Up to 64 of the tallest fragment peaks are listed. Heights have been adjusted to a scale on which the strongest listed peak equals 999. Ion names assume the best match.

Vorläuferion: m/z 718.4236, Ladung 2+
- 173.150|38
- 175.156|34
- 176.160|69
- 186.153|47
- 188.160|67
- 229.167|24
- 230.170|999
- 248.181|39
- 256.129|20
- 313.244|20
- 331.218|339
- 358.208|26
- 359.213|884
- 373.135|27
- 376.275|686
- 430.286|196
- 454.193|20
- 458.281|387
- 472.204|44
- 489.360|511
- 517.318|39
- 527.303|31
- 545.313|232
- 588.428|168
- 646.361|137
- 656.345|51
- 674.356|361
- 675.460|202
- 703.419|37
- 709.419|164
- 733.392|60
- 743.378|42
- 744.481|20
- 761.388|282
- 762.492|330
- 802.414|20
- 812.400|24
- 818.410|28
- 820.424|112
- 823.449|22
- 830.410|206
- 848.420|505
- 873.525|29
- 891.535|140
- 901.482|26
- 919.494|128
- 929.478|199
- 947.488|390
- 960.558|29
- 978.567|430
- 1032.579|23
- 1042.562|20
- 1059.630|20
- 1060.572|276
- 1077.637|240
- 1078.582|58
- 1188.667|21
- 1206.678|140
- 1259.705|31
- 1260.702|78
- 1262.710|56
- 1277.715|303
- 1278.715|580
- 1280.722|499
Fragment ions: 230.170 (intact tag); 331.218 (a1); 359.213 (b1); 376.275 (y1); 430.286 (a2); 458.281 (b2); 489.360 (y2); 517.318 (a3); 527.303 (b3-H2O); 545.313 (b3); 588.428 (y3); 646.361 (a4); 656.345 (b4-H2O); 674.356 (b4); 675.460 (y4); 709.419 (prec-H2O++); 733.392 (a5); 743.378 (b5-H2O); 744.481 (y5-H2O); 761.388 (b5); 762.492 (y5); 820.424 (a6); 830.410 (b6-H2O); 848.420 (b6); 873.525 (y6-H2O); 891.535 (y6); 919.494 (a7); 929.478 (b7-H2O); 947.488 (b7); 960.558 (y7-H2O); 978.567 (y7); 1032.579 (a8); 1042.562 (b8-H2O); 1059.630 (y8-H2O); 1060.572 (b8); 1077.637 (y8)
Best hit: (tmt)-EVSESSVLK(tmt) (prob. 0.99)
Calculated monoisotopic mass: 1434.8336 Da
Error: -0.6 ppm
Backbone bonds with an ion: 8 of 8
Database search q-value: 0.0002
Order not shown by the fragments: none

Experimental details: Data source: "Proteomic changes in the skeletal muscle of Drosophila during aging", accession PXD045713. Species of origin: Drosophila melanogaster. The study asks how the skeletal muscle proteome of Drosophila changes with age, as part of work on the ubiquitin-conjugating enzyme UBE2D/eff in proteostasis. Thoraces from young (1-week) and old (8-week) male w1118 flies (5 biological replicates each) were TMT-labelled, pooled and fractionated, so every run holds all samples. Sample details: run type: fraction series; strain: w1118; material: thorax (skeletal muscle), male; mixed conditions: age 1 week and 8 weeks; fraction: 9. Digestion of the proteins employed trypsin. Fragmentation was carried out by HCD, with Orbitrap Fusion as the instrument.